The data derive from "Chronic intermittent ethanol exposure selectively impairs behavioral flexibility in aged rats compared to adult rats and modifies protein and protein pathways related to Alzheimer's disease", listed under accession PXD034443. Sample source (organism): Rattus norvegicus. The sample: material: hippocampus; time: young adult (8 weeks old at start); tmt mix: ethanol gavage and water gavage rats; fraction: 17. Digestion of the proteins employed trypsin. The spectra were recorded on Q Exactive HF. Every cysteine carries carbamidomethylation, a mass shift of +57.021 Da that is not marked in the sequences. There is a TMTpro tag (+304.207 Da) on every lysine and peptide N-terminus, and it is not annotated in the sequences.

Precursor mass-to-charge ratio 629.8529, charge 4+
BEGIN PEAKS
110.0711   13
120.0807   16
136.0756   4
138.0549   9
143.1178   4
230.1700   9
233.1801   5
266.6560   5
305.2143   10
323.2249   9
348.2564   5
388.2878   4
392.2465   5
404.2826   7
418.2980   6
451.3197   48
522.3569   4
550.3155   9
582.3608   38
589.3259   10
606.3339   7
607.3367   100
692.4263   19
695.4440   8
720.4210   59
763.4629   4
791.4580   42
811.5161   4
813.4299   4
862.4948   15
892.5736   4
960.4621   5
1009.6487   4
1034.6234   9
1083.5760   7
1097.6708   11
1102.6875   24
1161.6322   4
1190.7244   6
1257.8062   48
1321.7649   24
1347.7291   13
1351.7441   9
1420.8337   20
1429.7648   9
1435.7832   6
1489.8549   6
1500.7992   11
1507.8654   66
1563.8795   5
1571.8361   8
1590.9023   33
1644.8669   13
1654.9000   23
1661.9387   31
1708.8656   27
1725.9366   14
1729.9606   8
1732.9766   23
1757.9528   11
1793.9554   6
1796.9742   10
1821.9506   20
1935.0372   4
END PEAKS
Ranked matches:
1) SGTGIAAM[+15.9949]SVMRPELIMK | fair, 70%
2) SGTGIAAMSVM[+15.9949]RPELIMK | speculative, 30%
Protein: V-type proton ATPase 16 kDa proteolipid subunit c (Atp6v0c, P63081); Location: 37-54; Organism: Rattus norvegicus; Measured neutral mass: 2515.382 Da
Marked peaks (best match):
305.2143 → tag ion
392.2465 → b1
451.3197 → y1
550.3155 → b3
582.3608 → y2
589.3259 → b4-H2O
607.3367 → b4
692.4263 → a5
695.4440 → y3
720.4210 → b5
763.4629 → a6
791.4580 → b6
862.4948 → b7
1034.6234 → y6
1190.7244 → y7
1321.7649 → y8
1420.8337 → y9
1489.8549 → y10-H2O
1507.8654 → y10
1590.9023 → y11-CH4SO
1644.8669 → b14-CH4SO
1654.9000 → y11
1661.9387 → y12-CH4SO
1708.8656 → b14
1725.9366 → y12
1732.9766 → y13-CH4SO
1757.9528 → b15-CH4SO
1793.9554 → a15
1796.9742 → y13
1821.9506 → b15
1935.0372 → b16